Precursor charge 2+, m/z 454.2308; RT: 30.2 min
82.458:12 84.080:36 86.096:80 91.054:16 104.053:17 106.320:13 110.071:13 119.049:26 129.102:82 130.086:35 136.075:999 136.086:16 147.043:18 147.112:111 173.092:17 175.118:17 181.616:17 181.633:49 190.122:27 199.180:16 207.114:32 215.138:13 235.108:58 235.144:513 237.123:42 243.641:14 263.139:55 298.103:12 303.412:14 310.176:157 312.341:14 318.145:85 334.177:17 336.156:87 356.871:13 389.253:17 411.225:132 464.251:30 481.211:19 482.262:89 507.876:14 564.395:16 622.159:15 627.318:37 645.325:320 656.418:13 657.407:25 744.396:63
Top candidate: YVYATYK (0.99)
Molecular formula: C45H62N8O12 | Calculated mass: 906.4487 Da | Mass error: -1.8 ppm | Intensity explained: 84% | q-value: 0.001 | Protein match: Protein TAB2 homolog, chloroplastic (ATAB2, Q9SFB3) | Residues: 318-324 | Protein's organism: Arabidopsis thaliana | Measured neutral mass: 906.447 Da | Order taken from the database: none
Matched peaks: 147.112 (y1) | 310.176 (y2) | 411.225 (y3) | 482.262 (y4) | 645.325 (y5) | 744.396 (y6) | 263.139 (b2) | 129.102 (y1-H2O) | 130.086 (y1-NH3) | 464.251 (y4-H2O) | 627.318 (y5-H2O) | 235.144 (a2) | 173.092 (internal-AT) | 207.114 (internal-YA-CO) | 235.108 (internal-YA) | 318.145 (internal-YAT-H2O) | 334.177 (internal-VYA) | 336.156 (internal-YAT) | 84.080 (K-NH3 immonium) | 136.075 (Y immonium)

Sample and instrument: Species: Arabidopsis thaliana. Sample conditions: genotype: DCS3 overexpression (HA tag); treatment: immunoprecipitation bait DCS3 (HA tag). Peptides were produced with trypsin as the protease. MS/MS on Orbitrap Fusion, fragmentation by HCD.